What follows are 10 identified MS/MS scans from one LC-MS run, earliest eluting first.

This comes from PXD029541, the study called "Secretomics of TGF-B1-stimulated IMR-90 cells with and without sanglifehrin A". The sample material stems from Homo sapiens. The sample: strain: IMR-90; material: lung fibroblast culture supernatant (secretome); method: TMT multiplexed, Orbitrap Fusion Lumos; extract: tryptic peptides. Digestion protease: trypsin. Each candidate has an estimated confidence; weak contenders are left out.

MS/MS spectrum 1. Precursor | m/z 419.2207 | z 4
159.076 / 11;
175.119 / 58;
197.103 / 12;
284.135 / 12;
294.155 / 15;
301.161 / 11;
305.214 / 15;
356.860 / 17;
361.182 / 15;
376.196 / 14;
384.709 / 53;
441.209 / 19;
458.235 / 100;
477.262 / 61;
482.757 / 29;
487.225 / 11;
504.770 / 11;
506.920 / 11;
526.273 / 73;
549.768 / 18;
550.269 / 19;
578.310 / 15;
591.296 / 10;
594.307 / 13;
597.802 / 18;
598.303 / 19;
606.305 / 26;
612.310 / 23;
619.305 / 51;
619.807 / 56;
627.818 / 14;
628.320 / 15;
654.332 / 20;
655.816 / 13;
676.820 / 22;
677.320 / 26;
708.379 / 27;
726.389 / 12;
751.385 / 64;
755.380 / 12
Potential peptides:
#1 [TMTpro]-DGESGRPGRPGER (confidence 0.99)
PTMs: a TMTpro tag on the N-terminus; Precursor error: -1.7 ppm; Backbone bonds with an ion: 7 of 12; Measured neutral mass: 1672.854 Da
Marked peaks: {"175.119": "y1", "361.182": "y3", "458.235": "y4", "384.709": "y7^2+", "356.860": "y10^3+", "627.818": "y12^2+", "477.262": "b2", "606.305": "b3", "441.209": "y4-NH3", "654.332": "y6-NH3", "751.385": "y7-NH3", "376.196": "y7-NH3^2+", "482.757": "y9-NH3^2+", "526.273": "y10-NH3^2+", "619.305": "y12-NH3^2+", "578.310": "a3", "301.161": "SGR internal", "305.214": "intact tag", "619.807": "y12-NH3^2+ 13C", "628.320": "y12^2+ 13C"}

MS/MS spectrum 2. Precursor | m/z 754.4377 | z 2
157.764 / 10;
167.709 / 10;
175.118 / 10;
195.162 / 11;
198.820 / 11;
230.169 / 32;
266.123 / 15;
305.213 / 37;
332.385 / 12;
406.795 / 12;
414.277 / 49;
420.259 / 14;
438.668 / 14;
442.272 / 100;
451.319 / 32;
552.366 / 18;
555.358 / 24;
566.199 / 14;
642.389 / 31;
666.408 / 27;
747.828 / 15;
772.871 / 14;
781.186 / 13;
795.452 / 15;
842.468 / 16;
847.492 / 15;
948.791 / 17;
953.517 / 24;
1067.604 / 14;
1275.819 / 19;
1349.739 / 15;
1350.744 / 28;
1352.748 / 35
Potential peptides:
#1 [TMTpro]-HISAENTK[TMTpro] (confidence 0.99)
PTMs: a TMTpro tag on the N-terminus and a TMTpro tag on K8; Precursor error: -2.8 ppm; Backbone bonds with an ion: 7 of 7; Measured neutral mass: 1506.861 Da
Marked peaks: {"451.319": "y1", "552.366": "y2", "666.408": "y3", "795.452": "y4", "953.517": "y6", "442.272": "b1", "555.358": "b2", "642.389": "b3", "842.468": "b5", "414.277": "a1", "305.213": "intact tag"}

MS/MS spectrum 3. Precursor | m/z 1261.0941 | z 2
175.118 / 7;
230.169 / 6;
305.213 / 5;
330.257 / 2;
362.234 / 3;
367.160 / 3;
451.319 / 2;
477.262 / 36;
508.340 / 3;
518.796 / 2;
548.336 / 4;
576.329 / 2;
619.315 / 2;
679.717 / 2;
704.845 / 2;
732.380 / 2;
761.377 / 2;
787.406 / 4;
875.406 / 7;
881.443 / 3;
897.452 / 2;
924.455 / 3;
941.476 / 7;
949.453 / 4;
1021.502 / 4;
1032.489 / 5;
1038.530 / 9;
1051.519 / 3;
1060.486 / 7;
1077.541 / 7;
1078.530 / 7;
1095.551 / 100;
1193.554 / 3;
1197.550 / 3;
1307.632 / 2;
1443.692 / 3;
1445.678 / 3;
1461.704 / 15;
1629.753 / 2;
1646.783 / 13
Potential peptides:
#1 [TMTpro]-GDPGEDGQPGPDGPPGPAGTTGQR (confidence 0.90)
PTMs: a TMTpro tag on the N-terminus; Precursor error: -2.6 ppm; Backbone bonds with an ion: 11 of 23; Measured neutral mass: 2520.174 Da
Marked peaks: {"175.118": "y1", "619.315": "y6", "787.406": "y8", "941.476": "y10", "1038.530": "y11", "1095.551": "y12", "1307.632": "y14", "1461.704": "y16", "1646.783": "y18", "362.234": "b1", "477.262": "b2", "875.406": "b6", "1060.486": "b8", "924.455": "y10-NH3", "1021.502": "y11-NH3", "1077.541": "y12-H2O", "1078.530": "y12-NH3", "1193.554": "y13-NH3", "1443.692": "y16-H2O", "1629.753": "y18-NH3", "1032.489": "a8", "367.160": "PGPD internal", "305.213": "intact tag"}

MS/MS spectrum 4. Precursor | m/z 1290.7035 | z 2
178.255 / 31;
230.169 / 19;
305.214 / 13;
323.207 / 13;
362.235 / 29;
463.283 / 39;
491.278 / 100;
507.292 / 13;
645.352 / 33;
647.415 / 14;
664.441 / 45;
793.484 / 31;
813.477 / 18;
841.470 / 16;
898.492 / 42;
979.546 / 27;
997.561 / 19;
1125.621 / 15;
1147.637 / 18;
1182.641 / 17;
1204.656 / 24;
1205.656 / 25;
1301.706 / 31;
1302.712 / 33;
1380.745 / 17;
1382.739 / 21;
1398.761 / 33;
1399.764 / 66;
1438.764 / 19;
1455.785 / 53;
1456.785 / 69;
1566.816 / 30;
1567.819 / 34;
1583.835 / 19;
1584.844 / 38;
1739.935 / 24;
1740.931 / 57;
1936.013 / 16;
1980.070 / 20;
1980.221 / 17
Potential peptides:
#1 [TMTpro]-GEPGPVGVQGPPGPAGEEGK[TMTpro]R (confidence 0.99)
PTMs: a TMTpro tag on the N-terminus and a TMTpro tag on K20; Precursor error: -1.1 ppm; Backbone bonds with an ion: 14 of 20; Measured neutral mass: 2579.392 Da
Marked peaks: {"664.441": "y3", "793.484": "y4", "979.546": "y6", "1147.637": "y8", "1204.656": "y9", "1301.706": "y10", "1398.761": "y11", "1455.785": "y12", "1583.835": "y13", "1739.935": "y15", "362.235": "b1", "491.278": "b2", "645.352": "b4", "841.470": "b6", "898.492": "b7", "997.561": "b8", "1125.621": "b9", "1182.641": "b10", "647.415": "y3-NH3", "1380.745": "y11-H2O", "1438.764": "y12-NH3", "1566.816": "y13-NH3", "1584.844": "b15-NH3", "463.283": "a2", "813.477": "a6", "507.292": "PGPVGV internal", "305.214": "intact tag", "1205.656": "y9 13C", "1302.712": "y10 13C", "1456.785": "y12 13C", "1567.819": "y13-NH3 13C"}

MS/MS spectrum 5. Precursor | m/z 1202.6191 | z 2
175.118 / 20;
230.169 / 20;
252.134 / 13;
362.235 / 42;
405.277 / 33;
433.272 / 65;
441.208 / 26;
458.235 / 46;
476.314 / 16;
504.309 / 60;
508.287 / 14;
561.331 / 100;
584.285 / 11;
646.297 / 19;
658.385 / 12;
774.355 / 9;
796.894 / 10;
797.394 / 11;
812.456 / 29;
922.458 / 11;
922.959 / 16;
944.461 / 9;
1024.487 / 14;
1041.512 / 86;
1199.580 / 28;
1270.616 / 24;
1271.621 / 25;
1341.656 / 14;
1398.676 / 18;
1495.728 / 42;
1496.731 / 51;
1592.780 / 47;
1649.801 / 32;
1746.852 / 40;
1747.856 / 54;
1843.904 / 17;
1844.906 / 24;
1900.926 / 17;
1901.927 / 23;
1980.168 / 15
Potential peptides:
#1 [TMTpro]-GAAGPPGPPGAAGTPGLQGMPGER (confidence 0.99)
PTMs: a TMTpro tag on the N-terminus; Precursor error: -2.2 ppm; Backbone bonds with an ion: 18 of 23; Measured neutral mass: 2403.224 Da
Marked peaks: {"175.118": "y1", "458.235": "y4", "646.297": "y6", "774.355": "y7", "944.461": "y9", "1041.512": "y10", "1199.580": "y12", "1270.616": "y13", "1341.656": "y14", "1398.676": "y15", "1495.728": "y16", "1592.780": "y17", "796.894": "y17^2+", "1649.801": "y18", "1746.852": "y19", "1843.904": "y20", "922.458": "y20^2+", "1900.926": "y21", "362.235": "b1", "433.272": "b2", "504.309": "b3", "561.331": "b4", "658.385": "b5", "812.456": "b7", "441.208": "y4-NH3", "1024.487": "y10-NH3", "405.277": "a2", "476.314": "a3", "252.134": "GPP internal", "584.285": "PGLQGM internal", "797.394": "y17^2+ 13C", "922.959": "y20^2+ 13C", "1271.621": "y13 13C", "1496.731": "y16 13C", "1747.856": "y19 13C", "1844.906": "y20 13C", "1901.927": "y21 13C"}

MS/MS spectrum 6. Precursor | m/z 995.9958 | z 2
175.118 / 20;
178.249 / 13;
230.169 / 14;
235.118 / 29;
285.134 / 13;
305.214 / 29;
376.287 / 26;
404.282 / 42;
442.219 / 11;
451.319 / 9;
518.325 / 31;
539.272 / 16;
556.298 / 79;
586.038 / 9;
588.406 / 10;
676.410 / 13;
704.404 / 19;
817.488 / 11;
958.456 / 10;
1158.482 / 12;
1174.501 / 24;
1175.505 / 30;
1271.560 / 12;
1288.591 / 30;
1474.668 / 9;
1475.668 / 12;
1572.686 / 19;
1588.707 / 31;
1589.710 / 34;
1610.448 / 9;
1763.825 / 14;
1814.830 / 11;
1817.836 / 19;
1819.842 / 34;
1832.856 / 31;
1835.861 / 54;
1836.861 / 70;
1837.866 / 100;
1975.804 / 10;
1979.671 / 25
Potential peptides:
#1 [TMTpro]-VNWIGC[Carbamidomethyl]QGSEPHFR (confidence 0.90)
PTMs: a TMTpro tag on the N-terminus and carbamidomethylation on C6; Precursor error: -1.7 ppm; Backbone bonds with an ion: 6 of 13; Measured neutral mass: 1989.977 Da
Marked peaks: {"175.118": "y1", "556.298": "y4", "1174.501": "y10", "404.282": "b1", "518.325": "b2", "704.404": "b3", "817.488": "b4", "442.219": "y3-NH3", "539.272": "y4-NH3", "376.287": "a1", "676.410": "a3", "305.214": "intact tag", "1175.505": "y10 13C"}

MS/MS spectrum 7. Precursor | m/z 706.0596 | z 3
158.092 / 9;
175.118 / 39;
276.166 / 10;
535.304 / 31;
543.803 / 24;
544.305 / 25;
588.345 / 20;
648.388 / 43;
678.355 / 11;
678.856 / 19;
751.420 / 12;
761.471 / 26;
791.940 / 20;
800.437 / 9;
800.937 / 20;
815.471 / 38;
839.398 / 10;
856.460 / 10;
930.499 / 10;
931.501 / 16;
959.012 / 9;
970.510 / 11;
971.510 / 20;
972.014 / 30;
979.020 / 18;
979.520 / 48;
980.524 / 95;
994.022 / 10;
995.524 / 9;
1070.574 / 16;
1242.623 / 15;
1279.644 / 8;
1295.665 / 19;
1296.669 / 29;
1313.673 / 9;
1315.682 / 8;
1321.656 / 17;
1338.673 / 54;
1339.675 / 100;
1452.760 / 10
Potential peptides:
#1 [TMTpro]-TELLPGDRDNLAIQTR (confidence 0.99)
PTMs: a TMTpro tag on the N-terminus; Precursor error: -1.8 ppm; Backbone bonds with an ion: 10 of 15; Measured neutral mass: 2115.157 Da
Marked peaks: {"175.118": "y1", "276.166": "y2", "588.345": "y5", "815.471": "y7", "930.499": "y8", "543.803": "y9^2+", "678.355": "y12^2+", "535.304": "b2", "648.388": "b3", "761.471": "b4", "800.437": "b12^2+", "158.092": "y1-NH3", "1338.673": "y12-NH3", "544.305": "y9^2+ 13C"}

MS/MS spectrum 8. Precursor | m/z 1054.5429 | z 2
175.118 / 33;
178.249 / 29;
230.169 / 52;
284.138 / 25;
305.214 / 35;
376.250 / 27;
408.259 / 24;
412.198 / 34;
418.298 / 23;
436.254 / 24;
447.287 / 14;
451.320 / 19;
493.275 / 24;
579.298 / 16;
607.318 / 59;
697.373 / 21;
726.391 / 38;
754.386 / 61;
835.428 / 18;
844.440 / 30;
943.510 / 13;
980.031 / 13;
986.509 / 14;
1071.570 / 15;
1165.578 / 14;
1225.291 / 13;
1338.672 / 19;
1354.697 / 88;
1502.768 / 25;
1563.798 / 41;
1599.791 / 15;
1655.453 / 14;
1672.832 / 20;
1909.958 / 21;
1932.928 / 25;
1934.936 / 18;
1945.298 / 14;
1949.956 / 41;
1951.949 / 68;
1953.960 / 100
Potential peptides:
#1 [TMTpro]-MGNFPWQVFTNIHGR (confidence 0.99)
PTMs: a TMTpro tag on the N-terminus; Precursor error: -1.6 ppm; Backbone bonds with an ion: 9 of 14; Measured neutral mass: 2107.071 Da
Marked peaks: {"175.118": "y1", "697.373": "y6", "844.440": "y7", "943.510": "y8", "1071.570": "y9", "1354.697": "y11", "1672.832": "y14", "436.254": "b1", "493.275": "b2", "607.318": "b3", "754.386": "b4", "1165.578": "b7", "579.298": "y5-NH3", "408.259": "a1", "726.391": "a4", "412.198": "PWQ internal", "305.214": "intact tag"}

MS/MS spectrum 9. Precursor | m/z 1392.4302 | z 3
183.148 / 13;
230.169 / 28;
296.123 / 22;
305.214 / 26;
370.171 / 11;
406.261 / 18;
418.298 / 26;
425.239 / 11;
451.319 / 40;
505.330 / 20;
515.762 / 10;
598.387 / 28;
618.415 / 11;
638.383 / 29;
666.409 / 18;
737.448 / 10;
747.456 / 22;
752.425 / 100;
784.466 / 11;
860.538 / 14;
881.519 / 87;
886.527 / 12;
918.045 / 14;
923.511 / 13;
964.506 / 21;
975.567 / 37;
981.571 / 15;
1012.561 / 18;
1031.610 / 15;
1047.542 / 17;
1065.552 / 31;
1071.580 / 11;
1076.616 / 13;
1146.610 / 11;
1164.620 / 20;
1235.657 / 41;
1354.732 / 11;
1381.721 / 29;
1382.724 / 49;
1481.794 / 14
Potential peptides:
#1 [TMTpro]-TVLEIDTPK[TMTpro]VEQVPIVDIMFNDFGEASQK[TMTpro] (confidence 0.90)
PTMs: a TMTpro tag on the N-terminus, a TMTpro tag on K9 and a TMTpro tag on K29; Precursor error: -0.1 ppm; Backbone bonds with an ion: 12 of 28; Measured neutral mass: 4174.269 Da
Marked peaks: {"451.319": "y1", "666.409": "y3", "737.448": "y4", "923.511": "y6", "406.261": "b1", "505.330": "b2", "618.415": "b3", "747.456": "b4", "860.538": "b5", "975.567": "b6", "1076.616": "b7", "981.571": "b12^2+", "425.239": "y5-NH3^2+", "886.527": "PK[TMTpro]VEQ internal", "305.214": "intact tag"}

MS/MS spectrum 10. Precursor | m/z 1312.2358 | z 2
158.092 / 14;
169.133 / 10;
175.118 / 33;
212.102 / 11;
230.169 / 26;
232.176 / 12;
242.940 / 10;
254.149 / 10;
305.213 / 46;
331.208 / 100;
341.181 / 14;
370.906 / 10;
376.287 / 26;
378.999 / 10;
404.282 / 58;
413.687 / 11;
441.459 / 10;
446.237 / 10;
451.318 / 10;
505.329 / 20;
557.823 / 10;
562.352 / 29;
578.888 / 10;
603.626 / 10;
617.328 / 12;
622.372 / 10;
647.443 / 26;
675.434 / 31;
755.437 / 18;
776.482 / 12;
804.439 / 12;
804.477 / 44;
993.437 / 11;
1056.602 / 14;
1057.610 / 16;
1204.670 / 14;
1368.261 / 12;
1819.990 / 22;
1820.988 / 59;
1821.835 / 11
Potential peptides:
#1 [TMTpro]-VTGLEPGVSYIFSLTPVLDGVR (confidence 0.99)
PTMs: a TMTpro tag on the N-terminus; Precursor error: -0.9 ppm; Backbone bonds with an ion: 11 of 21; Measured neutral mass: 2622.457 Da
Marked peaks: {"175.118": "y1", "331.208": "y3", "446.237": "y4", "755.437": "y7", "1056.602": "y10", "1819.990": "y17", "404.282": "b1", "505.329": "b2", "562.352": "b3", "675.434": "b4", "804.477": "b5", "1057.610": "b8", "158.092": "y1-NH3", "376.287": "a1", "647.443": "a4", "776.482": "a5", "254.149": "PGV internal", "341.181": "PGVS internal", "617.328": "PGVSYI internal", "305.213": "intact tag"}